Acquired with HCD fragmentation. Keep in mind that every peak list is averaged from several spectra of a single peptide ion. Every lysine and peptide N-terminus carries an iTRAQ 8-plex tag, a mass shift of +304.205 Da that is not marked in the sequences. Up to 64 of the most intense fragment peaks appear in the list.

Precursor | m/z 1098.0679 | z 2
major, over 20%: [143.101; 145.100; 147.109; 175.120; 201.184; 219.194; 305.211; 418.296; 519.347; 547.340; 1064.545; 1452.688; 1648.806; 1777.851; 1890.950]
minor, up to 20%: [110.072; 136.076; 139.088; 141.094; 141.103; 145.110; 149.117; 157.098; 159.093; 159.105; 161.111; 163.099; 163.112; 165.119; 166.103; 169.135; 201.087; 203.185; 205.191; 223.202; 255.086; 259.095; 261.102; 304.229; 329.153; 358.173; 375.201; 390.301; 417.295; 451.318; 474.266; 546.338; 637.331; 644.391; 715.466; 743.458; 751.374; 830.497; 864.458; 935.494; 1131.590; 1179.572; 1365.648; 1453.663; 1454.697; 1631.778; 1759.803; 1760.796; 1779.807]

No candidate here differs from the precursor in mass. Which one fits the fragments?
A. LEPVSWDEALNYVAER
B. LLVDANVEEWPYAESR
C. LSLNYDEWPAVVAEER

Option A, LEPVSWDEALNYVAER. The b and y ions that match come to 19 for A, 3 for B and 3 for C.

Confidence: 0.99
Annotated peaks: 418.30 [b1+] | 547.34 [b2+] | 1648.81 [y14+] | 175.12 [y1+] | 1064.55 [y9+] | 305.21 [tag ion] | 1777.85 [y15+] | 519.35 [a2+] | 1452.69 [y12+] | 390.30 [a1+] | 1179.57 [y10+] | 743.46 [b4+] | 136.08 [Y immonium] | 1760.80 [y15-NH3+] | 935.49 [y8+] | 375.20 [y3+] | 1759.80 [y15-H2O+] | 1365.65 [y11+] | 1131.59 [b7+] | 644.39 [b3+] | 864.46 [y7+] | 358.17 [y3-NH3+] | 474.27 [y4+] | 751.37 [y6+] | 715.47 [a4+] | 159.09 [W immonium] | 637.33 [y5+] | 201.09 [internal EA] | 830.50 [b5+] | 1631.78 [y14-NH3+]